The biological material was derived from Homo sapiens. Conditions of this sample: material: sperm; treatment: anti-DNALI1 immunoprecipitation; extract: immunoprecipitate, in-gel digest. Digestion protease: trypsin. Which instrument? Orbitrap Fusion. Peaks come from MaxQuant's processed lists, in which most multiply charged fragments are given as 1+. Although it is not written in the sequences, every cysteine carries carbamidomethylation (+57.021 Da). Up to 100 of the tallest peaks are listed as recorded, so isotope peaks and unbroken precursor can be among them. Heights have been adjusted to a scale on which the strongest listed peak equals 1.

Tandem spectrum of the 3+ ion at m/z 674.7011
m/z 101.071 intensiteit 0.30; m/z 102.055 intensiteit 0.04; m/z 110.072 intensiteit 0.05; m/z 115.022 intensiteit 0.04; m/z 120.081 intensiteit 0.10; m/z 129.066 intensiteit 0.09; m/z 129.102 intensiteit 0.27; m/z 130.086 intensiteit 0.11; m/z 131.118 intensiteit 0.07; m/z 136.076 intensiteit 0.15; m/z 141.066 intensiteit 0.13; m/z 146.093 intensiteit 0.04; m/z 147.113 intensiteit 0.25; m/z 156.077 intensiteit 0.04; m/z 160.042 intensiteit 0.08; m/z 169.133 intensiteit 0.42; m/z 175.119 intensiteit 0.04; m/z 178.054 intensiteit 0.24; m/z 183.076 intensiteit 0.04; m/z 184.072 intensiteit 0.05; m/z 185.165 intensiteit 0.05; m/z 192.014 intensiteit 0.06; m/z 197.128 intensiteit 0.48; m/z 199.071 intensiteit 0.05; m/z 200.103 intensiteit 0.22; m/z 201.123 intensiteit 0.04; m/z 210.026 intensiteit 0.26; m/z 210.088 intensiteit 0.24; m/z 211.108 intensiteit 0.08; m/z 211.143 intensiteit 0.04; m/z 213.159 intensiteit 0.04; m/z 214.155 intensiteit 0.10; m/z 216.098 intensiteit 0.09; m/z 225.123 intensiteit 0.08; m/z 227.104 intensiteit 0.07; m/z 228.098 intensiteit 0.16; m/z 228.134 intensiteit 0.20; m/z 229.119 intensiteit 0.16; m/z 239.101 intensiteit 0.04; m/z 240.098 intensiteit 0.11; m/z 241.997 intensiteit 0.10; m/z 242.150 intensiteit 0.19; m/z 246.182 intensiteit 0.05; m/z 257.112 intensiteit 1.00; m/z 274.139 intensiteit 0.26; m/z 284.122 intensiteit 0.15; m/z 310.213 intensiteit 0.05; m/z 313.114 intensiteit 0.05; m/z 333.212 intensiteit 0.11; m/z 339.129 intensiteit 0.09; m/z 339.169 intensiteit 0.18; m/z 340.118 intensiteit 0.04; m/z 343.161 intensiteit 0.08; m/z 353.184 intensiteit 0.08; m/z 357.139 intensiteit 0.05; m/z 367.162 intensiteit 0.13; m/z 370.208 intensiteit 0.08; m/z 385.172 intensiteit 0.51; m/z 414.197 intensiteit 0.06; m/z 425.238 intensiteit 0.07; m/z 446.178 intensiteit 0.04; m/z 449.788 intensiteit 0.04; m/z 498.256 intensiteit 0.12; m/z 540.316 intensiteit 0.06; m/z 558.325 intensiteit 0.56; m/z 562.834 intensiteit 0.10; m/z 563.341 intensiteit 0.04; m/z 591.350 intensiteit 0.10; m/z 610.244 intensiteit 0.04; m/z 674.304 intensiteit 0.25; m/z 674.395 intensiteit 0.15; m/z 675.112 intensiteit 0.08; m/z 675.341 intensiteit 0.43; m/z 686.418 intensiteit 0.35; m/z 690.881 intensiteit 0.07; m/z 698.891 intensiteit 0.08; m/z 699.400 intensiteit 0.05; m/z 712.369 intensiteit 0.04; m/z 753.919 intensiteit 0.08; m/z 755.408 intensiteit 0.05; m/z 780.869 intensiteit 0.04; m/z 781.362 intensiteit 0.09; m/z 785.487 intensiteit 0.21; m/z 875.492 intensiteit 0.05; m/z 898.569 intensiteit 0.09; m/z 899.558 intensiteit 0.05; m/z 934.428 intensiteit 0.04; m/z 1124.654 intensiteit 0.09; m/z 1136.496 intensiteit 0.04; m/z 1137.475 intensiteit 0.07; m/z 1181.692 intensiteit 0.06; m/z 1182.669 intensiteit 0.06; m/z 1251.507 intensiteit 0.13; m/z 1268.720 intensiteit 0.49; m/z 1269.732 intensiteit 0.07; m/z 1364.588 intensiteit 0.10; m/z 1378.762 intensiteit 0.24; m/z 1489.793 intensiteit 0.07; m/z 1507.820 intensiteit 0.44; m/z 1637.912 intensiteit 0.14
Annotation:
147.113 y1
246.182 y2
333.212 y3
558.325 y6
686.418 y7
785.487 y8
898.569 y9
449.788 y9++
1124.654 y11
562.834 y11++
1181.692 y12
591.350 y12++
1268.720 y13
698.891 y14++
1637.912 y16
257.112 b2
385.172 b3
498.256 b4
129.102 y1-H2O
130.086 y1-NH3
540.316 y6-H2O
1378.762 y14-H2O
1507.820 y15-NH3
753.919 y15-H2O++
239.101 b2-H2O
367.162 b3-H2O
229.119 a2
129.066 internal GA
185.165 internal LV-CO
213.159 internal LV
214.155 internal QL-CO
216.098 internal QS
227.104 internal PE
228.134 internal VQ
242.150 internal QL
284.122 internal GPE
370.208 internal QLQ
101.071 imm. Q
102.055 imm. E
1269.732 y13 isotope
Best hit: [Formyl]-EVQLQQSGPELVKPGASVK (85%)
Modifications: formylation on the N-terminus
Formula: C88H148N24O30
Mass error: +1.1 ppm
Matched intensity: 54%
Bond coverage: 14 of 18
Neutral mass: 2021.081 Da
Residues the ladder does not order: E1-V2, P9-E10, P14-A16